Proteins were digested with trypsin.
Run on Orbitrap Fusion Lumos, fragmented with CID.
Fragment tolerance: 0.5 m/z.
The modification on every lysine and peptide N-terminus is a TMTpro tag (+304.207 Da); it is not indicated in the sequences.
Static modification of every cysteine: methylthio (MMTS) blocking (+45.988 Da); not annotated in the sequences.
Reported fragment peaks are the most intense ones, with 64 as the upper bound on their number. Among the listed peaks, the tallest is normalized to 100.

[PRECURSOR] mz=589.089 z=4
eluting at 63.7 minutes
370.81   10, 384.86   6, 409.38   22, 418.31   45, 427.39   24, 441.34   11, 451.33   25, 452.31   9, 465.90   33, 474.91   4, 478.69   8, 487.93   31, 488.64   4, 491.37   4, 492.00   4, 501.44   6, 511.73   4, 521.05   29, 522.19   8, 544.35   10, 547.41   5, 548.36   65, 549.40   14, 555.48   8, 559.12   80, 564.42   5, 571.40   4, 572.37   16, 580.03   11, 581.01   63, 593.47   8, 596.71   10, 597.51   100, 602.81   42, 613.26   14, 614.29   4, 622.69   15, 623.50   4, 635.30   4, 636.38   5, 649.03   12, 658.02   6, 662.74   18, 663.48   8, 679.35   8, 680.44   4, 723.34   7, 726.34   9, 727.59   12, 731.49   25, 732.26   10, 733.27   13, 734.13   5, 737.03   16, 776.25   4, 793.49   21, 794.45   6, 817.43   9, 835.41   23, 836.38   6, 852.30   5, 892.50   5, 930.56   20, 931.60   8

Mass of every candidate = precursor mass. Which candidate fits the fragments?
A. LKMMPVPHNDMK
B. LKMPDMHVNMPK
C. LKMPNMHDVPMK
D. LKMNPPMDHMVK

B; LKMPDMHVNMPK.

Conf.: confident, 99%
Fragment ions: 597.51 (b5++), 559.12 (b9+++), 548.36 (y2), 581.01 (y7++), 418.31 (b1), 602.81 (b10+++), 487.93 (b7+++), 731.49 (b7++), 451.33 (y1), 793.49 (y4), 549.40 (y2 isotope), 452.31 (y1 isotope), 679.35 (y3), 794.45 (y4 isotope), 892.50 (y5), 680.44 (y3 isotope)